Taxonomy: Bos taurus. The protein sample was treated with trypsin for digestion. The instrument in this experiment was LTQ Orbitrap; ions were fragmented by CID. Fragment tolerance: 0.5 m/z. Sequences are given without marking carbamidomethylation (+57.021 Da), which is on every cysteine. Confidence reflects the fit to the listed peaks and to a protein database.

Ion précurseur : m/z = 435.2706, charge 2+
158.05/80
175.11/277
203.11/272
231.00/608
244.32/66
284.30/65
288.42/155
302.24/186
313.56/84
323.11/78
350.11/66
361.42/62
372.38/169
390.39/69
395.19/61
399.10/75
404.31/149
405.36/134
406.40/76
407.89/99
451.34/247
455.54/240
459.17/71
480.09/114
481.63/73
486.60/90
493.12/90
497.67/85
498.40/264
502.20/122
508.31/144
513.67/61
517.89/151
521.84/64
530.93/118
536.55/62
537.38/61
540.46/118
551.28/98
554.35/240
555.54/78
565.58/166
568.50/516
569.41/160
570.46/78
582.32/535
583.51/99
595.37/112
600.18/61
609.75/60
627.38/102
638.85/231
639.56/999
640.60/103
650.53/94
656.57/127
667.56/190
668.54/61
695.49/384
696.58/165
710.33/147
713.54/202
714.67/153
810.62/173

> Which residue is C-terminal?
R = arginine.

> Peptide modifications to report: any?
None.

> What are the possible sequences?
RGSAPILR (0.99)

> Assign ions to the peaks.
175.11  y1
288.42  y2
498.40  y4
656.57  y6
713.54  y7
372.38  b4
582.32  b6
695.49  b7
158.05  y1-NH3
284.30  b3-NH3
451.34  b5-H2O
583.51  b6 iso1
696.58  b7 iso1

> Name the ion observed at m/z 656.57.
m/z 656.57 is due to y6, that is, the last 6 residues (SAPILR), charge 1+.

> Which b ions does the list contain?
b4, b6 and b7.